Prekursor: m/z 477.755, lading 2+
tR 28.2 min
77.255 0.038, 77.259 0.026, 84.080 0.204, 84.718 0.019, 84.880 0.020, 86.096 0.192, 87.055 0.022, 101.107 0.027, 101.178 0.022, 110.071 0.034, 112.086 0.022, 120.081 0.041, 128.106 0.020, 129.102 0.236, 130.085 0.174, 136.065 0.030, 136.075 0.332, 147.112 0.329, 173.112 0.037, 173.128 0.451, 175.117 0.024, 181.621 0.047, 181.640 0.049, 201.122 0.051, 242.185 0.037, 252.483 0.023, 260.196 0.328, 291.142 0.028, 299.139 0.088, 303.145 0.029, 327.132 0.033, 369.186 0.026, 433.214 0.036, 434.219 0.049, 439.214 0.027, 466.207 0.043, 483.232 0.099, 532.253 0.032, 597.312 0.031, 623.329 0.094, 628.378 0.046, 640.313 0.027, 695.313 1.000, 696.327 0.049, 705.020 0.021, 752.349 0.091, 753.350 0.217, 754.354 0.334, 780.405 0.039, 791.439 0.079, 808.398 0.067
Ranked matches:
- YYRPDLK, 0.95
Elemental formula: C45H67N11O12; Monoisotopic mass: 953.4971 Da; Peptide ends: one end was not made by the enzyme; Residues the ladder does not order: P4-D5
Fragment matches:
- 695.313: b5
- 136.075: Y immonium
- 147.112: y1
- 260.196: y2
- 129.102: y1-H2O
- 84.080: K-NH3 immonium
- 86.096: L/I immonium
- 130.085: y1-NH3
- 483.232: b3
- 299.139: a2
- 791.439: y6
- 808.398: b6
- 628.378: y5
- 466.207: b3-NH3
- 780.405: a6
- 242.185: y2-H2O
- 327.132: b2
- 532.253: int(YRPD)
- 101.107: K immonium
- 369.186: int(RPD)
- 112.086: R-NH3 immonium

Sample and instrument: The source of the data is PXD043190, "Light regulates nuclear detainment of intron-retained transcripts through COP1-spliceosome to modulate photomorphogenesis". Species: Arabidopsis thaliana. Peptides were produced with trypsin as the protease. Spectra from Orbitrap Fusion, fragmentation method HCD.